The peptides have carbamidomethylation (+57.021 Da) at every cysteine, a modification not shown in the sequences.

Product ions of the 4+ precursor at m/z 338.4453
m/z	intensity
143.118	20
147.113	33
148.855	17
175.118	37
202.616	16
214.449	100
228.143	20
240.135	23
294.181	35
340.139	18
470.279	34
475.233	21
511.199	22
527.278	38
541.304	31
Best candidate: ARIEAIVASGAHR
Conf.: fairly confident
Other contenders: none
Formula: C57H99N21O17 | Calculated mass: 1349.7528 Da | Mass error: -0.5 ppm | Neutral mass: 1349.752 Da | Order taken from the database: A1-R2, I3-E4, I6-A8, S9-H12
Peaks accounted for:
175.118	y1
527.278	y5
228.143	b2
470.279	b4
541.304	b5

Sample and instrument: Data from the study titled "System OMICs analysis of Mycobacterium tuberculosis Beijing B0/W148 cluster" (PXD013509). Species sampled: Mycobacterium tuberculosis. The peptides result from digestion with trypsin. Which instrument? Q Exactive.